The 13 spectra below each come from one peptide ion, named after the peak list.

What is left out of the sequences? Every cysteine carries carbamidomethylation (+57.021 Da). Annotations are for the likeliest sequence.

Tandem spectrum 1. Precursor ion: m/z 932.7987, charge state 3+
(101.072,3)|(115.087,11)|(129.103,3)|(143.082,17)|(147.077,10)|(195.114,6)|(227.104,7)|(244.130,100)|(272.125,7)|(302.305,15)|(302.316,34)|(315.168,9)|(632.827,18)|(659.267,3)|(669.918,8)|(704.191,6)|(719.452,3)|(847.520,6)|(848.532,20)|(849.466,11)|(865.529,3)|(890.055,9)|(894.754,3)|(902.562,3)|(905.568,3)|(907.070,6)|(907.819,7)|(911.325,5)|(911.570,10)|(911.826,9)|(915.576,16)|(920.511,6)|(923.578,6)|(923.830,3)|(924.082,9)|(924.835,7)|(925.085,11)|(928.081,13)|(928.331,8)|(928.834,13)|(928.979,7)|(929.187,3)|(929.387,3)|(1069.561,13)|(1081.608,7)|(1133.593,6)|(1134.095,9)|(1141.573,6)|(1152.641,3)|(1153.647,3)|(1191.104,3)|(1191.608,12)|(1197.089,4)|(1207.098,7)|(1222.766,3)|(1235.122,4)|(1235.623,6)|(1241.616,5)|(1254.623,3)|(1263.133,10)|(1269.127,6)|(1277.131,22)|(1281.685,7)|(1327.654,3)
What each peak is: 147.077 y_1 +Q, 244.130 y_2 +P, 315.168 y_3 +A, 865.529 y_8, 1081.608 y_10 +SE, 1152.641 y_11 +A, 1281.685 y_12 +E, 1069.561 y_21 2+, 1133.593 y_23 2+ +GA, 1191.104 y_24 2+ +D, 1263.133 y_26 2+ +GS, 1327.654 y_27 2+ +E, 143.082 b_2 +AA, 272.125 b_3 +E, 659.267 b_8, 1241.616 b_26 2+, 1277.131 b_27 2+ +A, 227.104 y_2-NH3, 632.827 y_12-NH3 2+, 1254.623 y_26-NH3 2+, 115.087 a_2, 101.072 imm(Q), 1134.095 y_23 2+ 13C, 1153.647 y_11 13C
Sequence: AAEGSDGAGAETEAGKLEASELRAPLAPQ
Chance of being right: 0.90

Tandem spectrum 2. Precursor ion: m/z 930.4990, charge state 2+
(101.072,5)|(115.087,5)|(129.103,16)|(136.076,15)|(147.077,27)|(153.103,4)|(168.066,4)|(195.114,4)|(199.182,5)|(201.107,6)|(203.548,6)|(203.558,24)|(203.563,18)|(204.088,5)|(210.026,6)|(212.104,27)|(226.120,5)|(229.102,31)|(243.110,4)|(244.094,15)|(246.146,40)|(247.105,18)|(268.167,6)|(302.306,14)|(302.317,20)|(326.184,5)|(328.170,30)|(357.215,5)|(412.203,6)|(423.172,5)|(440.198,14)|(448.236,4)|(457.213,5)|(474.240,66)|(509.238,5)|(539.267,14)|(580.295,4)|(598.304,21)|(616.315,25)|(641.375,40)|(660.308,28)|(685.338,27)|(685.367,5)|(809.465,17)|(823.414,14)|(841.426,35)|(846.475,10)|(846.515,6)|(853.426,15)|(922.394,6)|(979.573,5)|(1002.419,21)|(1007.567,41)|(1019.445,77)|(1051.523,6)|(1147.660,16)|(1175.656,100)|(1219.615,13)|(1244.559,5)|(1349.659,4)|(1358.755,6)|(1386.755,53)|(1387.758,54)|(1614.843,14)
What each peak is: 147.077 y_1 +Q, 246.146 y_2 +V, 474.240 y_4 +PM, 685.338 y_6 +PN, 853.426 y_8 +PA, 1051.523 y_10 +PT, 1219.615 y_12 +PA, 357.215 b_4, 641.375 b_6 +QR, 809.465 b_8 +PA, 1007.567 b_10 +PT, 1175.656 b_12 +PA, 1386.755 b_14 +PN, 1614.843 b_16 +PM, 457.213 y_4-NH3, 268.167 b_3-H2O, 685.367 b_14-NH3 2+, 979.573 a_10, 1147.660 a_12, 1358.755 a_14, 201.107 int. PM-CO, 212.104 int. PN, 229.102 int. PM, 328.170 int. PMV, 440.198 int. PNPM, 539.267 int. PNPMV, 101.072 imm(Q), 1387.758 b_14 13C
Sequence: ATLAQRPAPTPAPNPMVQ
Chance of being right: 0.90

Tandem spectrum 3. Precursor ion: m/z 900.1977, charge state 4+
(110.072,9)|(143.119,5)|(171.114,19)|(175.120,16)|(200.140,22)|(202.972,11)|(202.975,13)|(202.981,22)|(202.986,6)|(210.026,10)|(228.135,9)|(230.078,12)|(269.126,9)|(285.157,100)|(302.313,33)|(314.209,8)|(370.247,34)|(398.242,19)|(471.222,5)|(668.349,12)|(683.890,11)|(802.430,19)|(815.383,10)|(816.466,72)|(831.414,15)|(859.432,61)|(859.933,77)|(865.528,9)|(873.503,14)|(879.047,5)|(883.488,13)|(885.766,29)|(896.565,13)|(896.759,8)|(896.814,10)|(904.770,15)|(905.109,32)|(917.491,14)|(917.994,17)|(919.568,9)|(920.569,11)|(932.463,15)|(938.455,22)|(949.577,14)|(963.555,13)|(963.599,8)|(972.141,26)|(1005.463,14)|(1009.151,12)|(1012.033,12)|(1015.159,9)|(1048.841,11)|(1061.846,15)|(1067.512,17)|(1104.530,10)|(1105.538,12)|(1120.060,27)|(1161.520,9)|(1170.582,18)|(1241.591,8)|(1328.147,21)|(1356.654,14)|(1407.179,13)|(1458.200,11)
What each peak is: 175.120 y_1 +R, 668.349 y_6, 831.414 y_7 +Y, 932.463 y_8 +T, 917.491 y_16 2+, 1120.060 y_20 2+, 1328.147 y_24 2+, 885.766 y_24 3+, 1356.654 y_25 2+ +G, 904.770 y_25 3+, 1407.179 y_26 2+ +T, 938.455 y_26 3+, 972.141 y_27 3+ +T, 1067.512 y_30 3+ +GTQ, 171.114 b_2 +VA, 285.157 b_3 +N, 398.242 b_4 +I, 1241.591 b_13-NH3, 143.119 a_2, 370.247 a_4, 110.072 imm(H), 905.109 y_25 3+ 13C, 917.994 y_16 2+ 13C
Sequence: VANIGTQTTGPSMTGCSTPSRPLLTHTYSTPAHR
Chance of being right: 0.90

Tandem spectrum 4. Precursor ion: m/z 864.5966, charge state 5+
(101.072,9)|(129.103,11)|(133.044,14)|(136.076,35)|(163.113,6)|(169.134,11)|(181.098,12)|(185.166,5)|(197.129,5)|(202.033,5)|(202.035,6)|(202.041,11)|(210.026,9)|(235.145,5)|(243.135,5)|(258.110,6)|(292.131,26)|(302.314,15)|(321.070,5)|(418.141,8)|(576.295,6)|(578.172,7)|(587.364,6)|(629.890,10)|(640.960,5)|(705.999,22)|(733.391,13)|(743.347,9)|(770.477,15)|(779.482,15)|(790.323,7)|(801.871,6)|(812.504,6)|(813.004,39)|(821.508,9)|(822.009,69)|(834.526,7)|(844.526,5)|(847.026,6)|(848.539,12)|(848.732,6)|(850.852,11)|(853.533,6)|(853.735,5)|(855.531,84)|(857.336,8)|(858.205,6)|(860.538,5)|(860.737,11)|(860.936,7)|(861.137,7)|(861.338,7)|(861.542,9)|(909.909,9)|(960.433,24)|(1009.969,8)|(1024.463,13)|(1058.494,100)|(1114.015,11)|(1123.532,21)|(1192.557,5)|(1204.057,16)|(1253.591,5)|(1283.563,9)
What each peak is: 576.295 y_4, 1192.557 y_9, 801.871 y_12 2+ +CLH, 909.909 y_14 2+ +TD, 960.433 y_15 2+ +T, 1009.969 y_16 2+ +V, 1058.494 y_17 2+ +P, 705.999 y_17 3+, 1204.057 y_19 2+ +YQ, 1253.591 y_20 2+ +V, 733.391 b_6, 1024.463 b_8 +MC, 1123.532 b_9 +V, 1283.563 b_10 +C, 850.852 b_13 2+ +CQE, 1114.015 y_18-NH3 2+, 418.141 int. CQE, 578.172 int. CCQE, 101.072 imm(Q), 133.044 imm(C(cam)), 136.076 imm(Y)
Sequence: KLEQSFMCVCCQELVYQPVTTDCLHNVCKDCLQR
Chance of being right: 0.90

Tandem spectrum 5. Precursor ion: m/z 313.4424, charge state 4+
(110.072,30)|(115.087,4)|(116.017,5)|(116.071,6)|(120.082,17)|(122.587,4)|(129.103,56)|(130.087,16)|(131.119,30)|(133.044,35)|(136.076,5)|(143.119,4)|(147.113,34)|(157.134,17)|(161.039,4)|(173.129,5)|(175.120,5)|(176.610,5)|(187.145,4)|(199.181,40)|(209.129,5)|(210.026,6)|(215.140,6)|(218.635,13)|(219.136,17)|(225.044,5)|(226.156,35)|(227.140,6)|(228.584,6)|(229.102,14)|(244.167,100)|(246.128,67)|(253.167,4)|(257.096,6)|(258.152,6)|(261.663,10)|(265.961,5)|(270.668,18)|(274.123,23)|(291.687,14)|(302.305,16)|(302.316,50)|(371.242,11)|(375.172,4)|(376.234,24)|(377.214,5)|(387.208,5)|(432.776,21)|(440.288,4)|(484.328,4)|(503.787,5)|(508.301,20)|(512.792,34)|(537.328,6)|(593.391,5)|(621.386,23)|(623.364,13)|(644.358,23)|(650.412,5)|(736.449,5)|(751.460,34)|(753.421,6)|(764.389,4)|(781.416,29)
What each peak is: 147.113 y_1 +K, 244.167 y_2 +P, 122.587 y_2 2+, 537.328 y_4 +RH, 650.412 y_5 +L, 751.460 y_6 +T, 376.234 y_6 2+, 432.776 y_7 2+ +L, 512.792 y_8 2+ +C, 387.208 b_3 +LLC, 129.103 y_1-H2O, 130.087 y_1-NH3, 226.156 y_2-H2O, 227.140 y_2-NH3, 503.787 y_8-H2O 2+, 199.181 a_2, 371.242 int. TLR, 375.172 int. CLT, 484.328 int. LTLR, 508.301 int. TLRH, 110.072 imm(H), 133.044 imm(C(cam))
Sequence: LLCLTLRHPK
Chance of being right: 0.99

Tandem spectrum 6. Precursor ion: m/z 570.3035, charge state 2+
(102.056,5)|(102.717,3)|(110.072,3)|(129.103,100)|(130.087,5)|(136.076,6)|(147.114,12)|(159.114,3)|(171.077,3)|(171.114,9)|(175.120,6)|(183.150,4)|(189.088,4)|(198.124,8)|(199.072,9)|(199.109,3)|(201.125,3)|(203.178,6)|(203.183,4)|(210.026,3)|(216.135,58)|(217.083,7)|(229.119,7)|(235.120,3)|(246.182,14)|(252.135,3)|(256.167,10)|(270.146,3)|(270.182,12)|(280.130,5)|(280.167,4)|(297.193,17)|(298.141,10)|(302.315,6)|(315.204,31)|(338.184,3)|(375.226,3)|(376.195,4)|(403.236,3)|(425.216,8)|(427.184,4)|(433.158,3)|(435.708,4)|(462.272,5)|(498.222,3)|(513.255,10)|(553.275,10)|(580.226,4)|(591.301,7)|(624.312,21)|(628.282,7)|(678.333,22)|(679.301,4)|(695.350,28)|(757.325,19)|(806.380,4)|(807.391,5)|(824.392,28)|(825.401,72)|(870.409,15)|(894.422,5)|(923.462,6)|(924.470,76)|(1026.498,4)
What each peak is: 147.114 y_1 +K, 246.182 y_2 +V, 375.226 y_3 +E, 591.301 y_5 +SE, 678.333 y_6 +S, 825.401 y_7 +F, 924.470 y_8 +V, 216.135 b_2 +SK, 315.204 b_3 +V, 462.272 b_4 +F, 894.422 b_8, 129.103 y_1-H2O, 130.087 y_1-NH3, 807.391 y_7-H2O, 198.124 b_2-H2O, 199.109 b_2-NH3, 297.193 b_3-H2O, 189.088 int. SE-CO, 199.072 int. SE-H2O, 201.125 int. EV-CO, 217.083 int. SE, 229.119 int. EV, 433.158 int. SSEE, 102.056 imm(E)
Sequence: SKVFSSEEVK
Chance of being right: 0.99

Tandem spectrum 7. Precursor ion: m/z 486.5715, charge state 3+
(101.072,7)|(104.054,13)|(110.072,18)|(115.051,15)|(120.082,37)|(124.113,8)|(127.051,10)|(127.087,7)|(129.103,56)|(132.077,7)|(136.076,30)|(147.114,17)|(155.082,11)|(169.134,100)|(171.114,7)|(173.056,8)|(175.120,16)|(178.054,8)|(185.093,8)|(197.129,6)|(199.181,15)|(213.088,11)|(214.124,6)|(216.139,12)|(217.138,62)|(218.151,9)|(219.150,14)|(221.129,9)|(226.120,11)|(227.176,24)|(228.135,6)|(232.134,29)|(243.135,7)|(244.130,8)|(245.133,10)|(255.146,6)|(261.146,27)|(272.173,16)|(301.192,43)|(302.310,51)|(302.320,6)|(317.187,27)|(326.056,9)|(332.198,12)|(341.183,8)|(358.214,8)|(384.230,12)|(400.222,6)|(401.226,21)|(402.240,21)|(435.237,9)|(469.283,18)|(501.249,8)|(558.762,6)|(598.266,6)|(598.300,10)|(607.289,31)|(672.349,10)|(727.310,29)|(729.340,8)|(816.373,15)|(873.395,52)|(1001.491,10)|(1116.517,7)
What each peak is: 175.120 y_1 +R, 272.173 y_2 +P, 435.237 y_3 +Y, 598.300 y_4 +Y, 729.340 y_5 +M, 816.373 y_6 +S, 873.395 y_7 +G, 1001.491 y_8 +K, 501.249 y_8 2+, 1116.517 y_9 +D, 558.762 y_9 2+, 607.289 y_10 2+ +P, 245.133 b_2 +LM, 255.146 y_2-NH3, 217.138 a_2, 341.183 int. PDK, 104.054 imm(M), 136.076 imm(Y)
Sequence: LMPDKGSMYYPR
Chance of being right: 0.99

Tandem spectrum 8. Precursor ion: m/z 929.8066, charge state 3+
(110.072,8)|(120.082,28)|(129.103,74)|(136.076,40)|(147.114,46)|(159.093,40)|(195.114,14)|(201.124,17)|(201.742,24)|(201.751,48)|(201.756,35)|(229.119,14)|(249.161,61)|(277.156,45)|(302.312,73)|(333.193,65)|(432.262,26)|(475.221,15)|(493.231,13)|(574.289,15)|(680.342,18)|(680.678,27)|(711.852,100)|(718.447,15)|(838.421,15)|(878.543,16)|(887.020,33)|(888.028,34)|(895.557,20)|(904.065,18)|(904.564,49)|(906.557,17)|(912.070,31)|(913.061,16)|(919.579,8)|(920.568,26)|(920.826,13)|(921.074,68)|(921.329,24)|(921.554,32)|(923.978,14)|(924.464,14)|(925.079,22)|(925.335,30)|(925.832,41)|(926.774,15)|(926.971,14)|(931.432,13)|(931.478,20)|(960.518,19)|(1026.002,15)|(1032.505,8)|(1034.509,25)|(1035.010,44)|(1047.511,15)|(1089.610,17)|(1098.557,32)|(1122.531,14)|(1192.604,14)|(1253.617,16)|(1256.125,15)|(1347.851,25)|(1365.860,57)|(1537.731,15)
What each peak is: 147.114 y_1 +K, 333.193 y_2 +W, 432.262 y_3 +V, 960.518 y_8, 1034.509 y_17 2+, 1098.557 y_18 2+ +K, 1256.125 y_21 2+ +ESV, 277.156 b_2 +YL, 493.231 b_4 +ES, 129.103 y_1-H2O, 1026.002 y_17-NH3 2+, 475.221 b_4-H2O, 574.289 b_5-H2O, 249.161 a_2, 120.082 imm(F), 136.076 imm(Y), 159.093 imm(W), 1035.010 y_17 2+ 13C
Sequence: YLESVKPFANEEEYKNTEAIVWK
Chance of being right: 0.90

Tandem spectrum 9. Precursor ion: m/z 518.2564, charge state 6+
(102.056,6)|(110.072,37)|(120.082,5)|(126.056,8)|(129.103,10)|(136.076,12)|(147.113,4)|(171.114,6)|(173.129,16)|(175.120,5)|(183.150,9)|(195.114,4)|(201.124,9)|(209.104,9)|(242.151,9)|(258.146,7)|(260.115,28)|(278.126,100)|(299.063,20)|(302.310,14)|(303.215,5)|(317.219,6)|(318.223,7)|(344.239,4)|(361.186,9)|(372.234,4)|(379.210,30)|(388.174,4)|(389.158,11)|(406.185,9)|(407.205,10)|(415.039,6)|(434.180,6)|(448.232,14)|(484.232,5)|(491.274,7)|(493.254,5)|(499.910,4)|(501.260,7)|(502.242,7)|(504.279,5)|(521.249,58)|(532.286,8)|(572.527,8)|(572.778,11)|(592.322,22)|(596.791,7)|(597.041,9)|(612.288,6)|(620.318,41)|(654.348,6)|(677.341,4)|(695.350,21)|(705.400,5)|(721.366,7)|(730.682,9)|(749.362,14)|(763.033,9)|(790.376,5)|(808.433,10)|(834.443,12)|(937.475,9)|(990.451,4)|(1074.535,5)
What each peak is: 147.113 y_1 +K, 303.215 y_2 +R, 532.286 y_4 +ND, 695.350 y_5 +Y, 808.433 y_6 +I, 937.475 y_7 +E, 1074.535 y_8 +H, 749.362 y_11 2+ +PYY, 499.910 y_11 3+, 990.451 y_15 2+, 730.682 y_17 3+ +PI, 763.033 y_18 3+ +P, 407.205 b_3 +RSY, 521.249 b_4 +N, 620.318 b_5 +V, 721.366 b_6 +T, 361.186 b_6 2+, 129.103 y_1-H2O, 677.341 y_5-H2O, 379.210 a_3, 493.254 a_4, 592.322 a_5, 173.129 int. VT-CO, 195.114 int. PP, 201.124 int. VT, 102.056 imm(E), 110.072 imm(H), 136.076 imm(Y)
Sequence: RSYNVTPPPIEESHPYYHEIYNDRK
Chance of being right: 0.99

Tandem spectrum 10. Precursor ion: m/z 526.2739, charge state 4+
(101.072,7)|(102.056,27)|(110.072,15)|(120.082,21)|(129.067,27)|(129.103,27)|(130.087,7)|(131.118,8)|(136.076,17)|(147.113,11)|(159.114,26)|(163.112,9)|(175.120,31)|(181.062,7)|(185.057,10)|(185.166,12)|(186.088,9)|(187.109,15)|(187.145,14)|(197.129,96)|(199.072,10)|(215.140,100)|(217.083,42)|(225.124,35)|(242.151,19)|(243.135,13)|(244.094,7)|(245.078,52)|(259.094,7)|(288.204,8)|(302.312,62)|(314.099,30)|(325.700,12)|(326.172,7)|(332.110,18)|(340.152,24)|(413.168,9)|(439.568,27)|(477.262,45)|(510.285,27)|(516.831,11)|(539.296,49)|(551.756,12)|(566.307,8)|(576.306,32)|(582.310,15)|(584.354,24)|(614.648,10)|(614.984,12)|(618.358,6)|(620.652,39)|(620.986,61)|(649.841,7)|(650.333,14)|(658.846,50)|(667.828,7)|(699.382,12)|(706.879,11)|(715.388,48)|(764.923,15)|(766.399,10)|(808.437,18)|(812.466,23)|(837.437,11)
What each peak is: 175.120 y_1 +R, 566.307 y_9 2+, 658.846 y_11 2+ +GQ, 439.568 y_11 3+, 715.388 y_12 2+ +L, 477.262 y_12 3+, 764.923 y_13 2+ +V, 510.285 y_13 3+, 808.437 y_14 2+ +S, 539.296 y_14 3+, 582.310 y_15 3+ +E, 620.652 y_16 3+ +D, 243.135 b_2 +EI, 649.841 y_11-H2O 2+, 650.333 y_11-NH3 2+, 706.879 y_12-NH3 2+, 225.124 b_2-H2O, 340.152 b_3-H2O, 102.056 a_1, 215.140 a_2, 159.114 int. SV-CO, 186.088 int. GQ, 187.109 int. SV, 199.072 int. ES-H2O, 217.083 int. ES, 245.078 int. DE, 314.099 int. DES-H2O, 332.110 int. DES, 101.072 imm(Q), 136.076 imm(Y), 620.986 y_16 3+ 13C
Sequence: EIDESVLGQTGPYRRPER
Chance of being right: 0.90

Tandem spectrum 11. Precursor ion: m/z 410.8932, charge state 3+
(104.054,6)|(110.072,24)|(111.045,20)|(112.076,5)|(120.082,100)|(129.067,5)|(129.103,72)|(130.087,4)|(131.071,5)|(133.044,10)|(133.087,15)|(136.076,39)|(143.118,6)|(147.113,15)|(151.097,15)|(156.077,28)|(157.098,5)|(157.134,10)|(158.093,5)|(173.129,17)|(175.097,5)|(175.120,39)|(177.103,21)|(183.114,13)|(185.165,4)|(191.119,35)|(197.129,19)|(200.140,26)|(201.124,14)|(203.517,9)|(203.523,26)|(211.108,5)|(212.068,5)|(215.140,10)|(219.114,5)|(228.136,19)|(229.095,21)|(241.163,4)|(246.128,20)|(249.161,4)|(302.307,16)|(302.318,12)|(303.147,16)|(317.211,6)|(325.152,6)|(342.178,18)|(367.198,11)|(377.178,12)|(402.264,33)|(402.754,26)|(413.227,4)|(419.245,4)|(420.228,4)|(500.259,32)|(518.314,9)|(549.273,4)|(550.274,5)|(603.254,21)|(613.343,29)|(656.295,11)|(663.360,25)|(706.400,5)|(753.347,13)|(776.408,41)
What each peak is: 175.120 y_1 +R, 413.227 y_3 +TH, 500.259 y_4 +S, 613.343 y_5 +L, 776.408 y_6 +Y, 228.136 b_2 +IN, 342.178 b_3 +N, 158.093 y_1-NH3, 211.108 b_2-NH3, 325.152 b_3-NH3, 200.140 a_2, 110.072 imm(H), 136.076 imm(Y)
Sequence: INNIYLSTHR
Chance of being right: 0.99

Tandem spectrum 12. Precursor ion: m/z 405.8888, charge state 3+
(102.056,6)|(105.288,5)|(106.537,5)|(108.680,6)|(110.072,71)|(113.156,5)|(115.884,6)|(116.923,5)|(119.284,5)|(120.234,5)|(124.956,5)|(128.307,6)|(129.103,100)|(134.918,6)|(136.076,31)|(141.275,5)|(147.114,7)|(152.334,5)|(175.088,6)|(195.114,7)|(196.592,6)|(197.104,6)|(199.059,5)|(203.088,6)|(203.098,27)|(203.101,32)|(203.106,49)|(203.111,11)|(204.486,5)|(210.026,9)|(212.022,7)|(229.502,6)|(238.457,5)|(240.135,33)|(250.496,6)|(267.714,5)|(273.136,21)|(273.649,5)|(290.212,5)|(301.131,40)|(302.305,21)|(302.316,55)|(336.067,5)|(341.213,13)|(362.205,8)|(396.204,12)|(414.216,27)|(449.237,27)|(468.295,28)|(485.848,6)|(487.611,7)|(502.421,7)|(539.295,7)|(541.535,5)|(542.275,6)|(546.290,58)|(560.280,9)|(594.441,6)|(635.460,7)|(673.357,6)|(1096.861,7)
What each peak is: 147.114 y_1 +K, 362.205 y_3 +SQ, 449.237 y_4 +S, 546.290 y_5 +P, 273.649 y_5 2+, 301.131 b_2 +HY, 414.216 b_3 +I, 542.275 b_4 +Q, 129.103 y_1-H2O, 396.204 b_3-H2O, 273.136 a_2, 110.072 imm(H), 136.076 imm(Y)
Sequence: HYIQKPSSQK
Chance of being right: 0.99

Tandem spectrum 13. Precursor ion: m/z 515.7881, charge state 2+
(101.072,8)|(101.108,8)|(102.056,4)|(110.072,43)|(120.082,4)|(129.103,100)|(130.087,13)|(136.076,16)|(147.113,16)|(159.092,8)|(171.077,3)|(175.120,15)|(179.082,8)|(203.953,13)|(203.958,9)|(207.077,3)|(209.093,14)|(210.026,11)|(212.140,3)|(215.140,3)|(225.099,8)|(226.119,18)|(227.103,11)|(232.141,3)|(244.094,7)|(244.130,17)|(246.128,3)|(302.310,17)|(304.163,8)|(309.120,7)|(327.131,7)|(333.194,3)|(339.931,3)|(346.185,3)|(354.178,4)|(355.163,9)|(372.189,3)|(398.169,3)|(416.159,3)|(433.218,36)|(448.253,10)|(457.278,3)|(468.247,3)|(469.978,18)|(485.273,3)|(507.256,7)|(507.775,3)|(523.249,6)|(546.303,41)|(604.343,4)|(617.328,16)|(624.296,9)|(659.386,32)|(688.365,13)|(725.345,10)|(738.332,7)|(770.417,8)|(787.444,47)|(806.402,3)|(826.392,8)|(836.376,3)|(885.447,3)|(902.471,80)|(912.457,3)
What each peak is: 175.120 y_1 +R, 232.141 y_2 +G, 346.185 y_3 +N, 433.218 y_4 +S, 546.303 y_5 +L, 659.386 y_6 +L, 787.444 y_7 +Q, 902.471 y_8 +D, 244.130 b_2 +KD, 372.189 b_3 +Q, 485.273 b_4 +L, 770.417 y_7-NH3, 885.447 y_8-NH3, 226.119 b_2-H2O, 227.103 b_2-NH3, 354.178 b_3-H2O, 355.163 b_3-NH3, 468.247 b_4-NH3, 101.108 a_1, 457.278 a_4, 244.094 int. DQ, 101.072 imm(Q)
Sequence: KDQLLSNGR
Chance of being right: 0.99

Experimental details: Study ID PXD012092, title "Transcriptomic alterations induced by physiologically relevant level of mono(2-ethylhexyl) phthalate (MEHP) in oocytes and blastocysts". The sample was obtained from Bos taurus. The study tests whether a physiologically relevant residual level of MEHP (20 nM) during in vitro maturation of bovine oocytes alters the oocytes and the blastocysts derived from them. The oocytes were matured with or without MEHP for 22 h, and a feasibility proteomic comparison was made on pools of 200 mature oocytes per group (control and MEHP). The sample: material: in vitro matured oocytes (pool of 200). Proteolytic enzyme: trypsin. Analysis was carried out on Q Exactive.